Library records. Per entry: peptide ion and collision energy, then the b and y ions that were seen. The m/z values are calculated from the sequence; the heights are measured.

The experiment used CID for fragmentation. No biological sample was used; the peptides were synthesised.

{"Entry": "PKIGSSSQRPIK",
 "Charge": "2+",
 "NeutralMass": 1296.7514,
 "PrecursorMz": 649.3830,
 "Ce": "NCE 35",
 "mz": [226.1550,260.1969,339.2391,357.2496,396.2605,408.2403,451.7563,471.2618,480.2671,483.2926,513.3508,519.7881,536.8091,570.3246,576.3302,600.8566,641.4093,657.3566,728.4413,785.4152,815.4734,902.5054,941.5163,959.5269,1038.5691,1072.6110,1151.6531,1200.7059],
 "y": [40,2,36,13,9,1,2,4,6,6,12,6,70,17,56,52,23,2,17,8,22,26,35,100,2,88,5,1],
 "assignment": ["b2","y2","b3","y3","b4","y7++","y8++","b9++","y9++","b5","y4","b10++","y10++","b6","b11++","y11++","y5","b7","y6","b8","y7","y8","b9","y9","b10","y10","b11","y11"]}

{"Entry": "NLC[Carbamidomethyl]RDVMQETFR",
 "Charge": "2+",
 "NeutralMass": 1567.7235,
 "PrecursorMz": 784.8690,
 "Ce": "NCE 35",
 "mz": [322.1874,388.1649,406.1920,423.2350,544.2661,552.2776,591.2902,624.2790,659.2930,671.3055,680.3362,697.8132,727.8476,758.3614,811.3767,889.4019,910.4451,1017.4604,1025.4720,1146.5031,1181.5731,1247.5507,1394.6191],
 "y": [10,14,10,57,14,24,14,10,95,24,33,14,43,43,57,43,100,38,57,71,10,14,33],
 "assignment": ["y2","b3","y6++","y3","b4","y4","y9++","b10++","b5","y10++","y5","b11++","y11++","b6","y6","b7","y7","b8","y8","b9","y9","b10","b11"]}

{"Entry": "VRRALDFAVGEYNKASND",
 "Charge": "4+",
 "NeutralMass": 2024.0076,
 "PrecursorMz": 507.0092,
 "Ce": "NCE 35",
 "mz": [242.1611,248.0877,310.5154,324.6510,335.1198,343.5382,356.2166,362.5453,405.5595,406.1569,429.7509,459.9140,465.2694,470.7040,483.3150,497.9283,499.2147,514.8036,534.2518,540.6266,543.3143,548.7489,564.3057,584.2675,590.6199,593.3163,596.3991,607.8356,631.3306,642.6536,648.2947,657.8017,689.3673,711.4260,746.3888,810.4363,811.3581],
 "y": [3,6,1,4,3,3,6,6,9,40,6,22,25,4,7,51,9,51,12,31,22,3,22,3,1,31,4,100,54,3,25,6,15,6,12,3,10],
 "assignment": ["b4++","y2","b8+++","y6++","y3","b9+++","b6++","b10+++","b11+++","y4","b7++","b12+++","b8++","y8++","b4","b13+++","y9++","b9++","y5","b14+++","b10++","y10++","b15+++","y11++","y16+++","b16+++","b5","b11++","b17+++","y17+++","y6","y12++","b12++","b6","b13++","b14++","y7"]}

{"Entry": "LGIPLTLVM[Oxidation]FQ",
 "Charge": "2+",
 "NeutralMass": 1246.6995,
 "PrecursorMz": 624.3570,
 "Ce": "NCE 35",
 "mz": [284.1969,294.1448,381.2496,441.1802,494.3337,540.2487,595.3813,653.3327,708.4655,754.3804,807.5339,954.5693,964.5172,1101.6377],
 "y": [3,36,3,81,52,56,100,84,57,40,90,62,5,39],
 "assignment": ["b3","y2","b4","y3","b5","y4","b6","y5","b7","y6","b8","b9","y8","b10"]}

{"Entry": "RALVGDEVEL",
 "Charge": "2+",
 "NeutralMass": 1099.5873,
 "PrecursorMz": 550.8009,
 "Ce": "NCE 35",
 "mz": [261.1445,341.2296,360.2129,420.7323,440.2980,485.2536,489.2555,497.3195,612.3464,661.3039,741.3890,760.3723,840.4574,969.5000],
 "y": [14,7,6,14,10,100,5,23,4,6,15,4,53,30],
 "assignment": ["y2","b3","y3","b8++","b4","b9++","y4","b5","b6","y6","b7","y7","b8","b9"]}

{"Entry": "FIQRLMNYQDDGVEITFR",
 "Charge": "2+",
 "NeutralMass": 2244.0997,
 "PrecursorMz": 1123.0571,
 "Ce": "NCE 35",
 "mz": [423.2350,536.3191,545.3195,597.8080,658.4035,665.3617,764.4301,789.4440,821.4516,850.9011,903.4869,911.9432,936.4785,992.9809,1049.5229,1051.5055,1066.5503,1179.5641,1194.6088,1309.6357,1342.6273,1424.6627,1456.6703,1580.7526,1587.7108,1700.7948,1709.7952,1822.8793],
 "y": [3,11,4,1,3,2,3,2,100,1,4,1,54,5,2,7,4,2,4,45,4,67,3,1,3,5,7,2],
 "assignment": ["y3","y4","b4","b9++","b5","y5","y6","b6","y7","y14++","b7","b15++","y8","y16++","y17++","y9","b8","y10","b9","b10","y11","b11","y12","b13","y13","y14","b14","b15"]}

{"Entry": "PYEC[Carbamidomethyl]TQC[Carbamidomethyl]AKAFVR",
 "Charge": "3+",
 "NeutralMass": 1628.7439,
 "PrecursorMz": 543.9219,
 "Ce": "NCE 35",
 "mz": [175.1190,261.1234,274.1874,346.2161,390.1660,421.2558,426.2314,490.2607,492.2929,550.1966,605.2550,620.3879,651.2443,678.7892,685.3212,691.4250,766.8528,779.3029,851.4556,979.5142,1010.3706,1080.5619],
 "y": [2,14,1,1,9,6,6,3,16,2,2,38,1,1,97,6,100,2,6,1,1,1],
 "assignment": ["y1","b2","y2","y6++","b3","y3","y7++","y8++","y4","b4","b10++","y5","b5","b11++","y11++","y6","y12++","b6","y7","y8","b8","y9"]}

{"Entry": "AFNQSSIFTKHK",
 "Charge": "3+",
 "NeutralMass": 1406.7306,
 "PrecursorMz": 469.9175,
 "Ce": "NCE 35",
 "mz": [219.1128,461.2143,538.2984,595.3198,660.3828,668.8541],
 "y": [8,2,6,100,3,7],
 "assignment": ["b2","b4","y9++","y10++","y5","y11++"]}

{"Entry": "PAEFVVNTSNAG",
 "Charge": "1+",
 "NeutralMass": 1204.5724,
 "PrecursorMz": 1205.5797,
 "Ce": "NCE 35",
 "mz": [445.2082,544.2766,563.2420,643.3450,662.3104,757.3879,761.3788,858.4356,908.4472,945.4677,1037.4899,1059.5105,1130.5476],
 "y": [7,14,2,31,9,12,3,14,4,9,2,20,100],
 "assignment": ["b4","b5","y6","b6","y7","b7","y8","b8","y9","b9","y10","b10","b11"]}

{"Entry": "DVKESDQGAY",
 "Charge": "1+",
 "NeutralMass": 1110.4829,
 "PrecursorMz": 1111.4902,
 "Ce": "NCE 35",
 "mz": [343.1976,438.1983,472.2402,553.2253,559.2722,640.2573,674.2991,769.2999,802.3577,859.3792,897.3948,930.4163,996.4633],
 "y": [2,2,17,11,20,5,88,11,23,12,62,67,100],
 "assignment": ["b3","y4","b4","y5","b5","y6","b6","y7","b7","b8","y8","b9","y9"]}

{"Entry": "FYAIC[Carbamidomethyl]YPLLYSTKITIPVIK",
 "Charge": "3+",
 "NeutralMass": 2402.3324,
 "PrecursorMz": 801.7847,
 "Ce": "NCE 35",
 "mz": [311.1390,382.1761,456.3181,495.2602,550.3579,631.8896,655.2908,670.4498,744.9736,783.5339,793.5000,818.3542,875.0317,955.0470,1011.5891,1012.6765,1047.1075,1129.1207],
 "y": [14,18,3,6,2,3,5,1,1,11,11,2,33,100,43,27,80,1],
 "assignment": ["b2","b3","y4","b4","y10++","y11++","b5","y6","y13++","y7","y14++","b6","y15++","y16++","y17++","y9","y18++","b19++"]}

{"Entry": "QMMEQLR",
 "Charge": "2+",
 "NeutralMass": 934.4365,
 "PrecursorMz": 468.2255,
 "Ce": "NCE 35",
 "mz": [175.1190,260.1064,288.2030,338.6760,391.1468,404.1962,416.2616,520.1894,545.3042,648.2480,676.3447,761.3320,807.3851],
 "y": [39,13,70,80,5,2,100,5,90,2,54,4,4],
 "assignment": ["y1","b2","y2","y5++","b3","y6++","y3","b4","y4","b5","y5","b6","y6"]}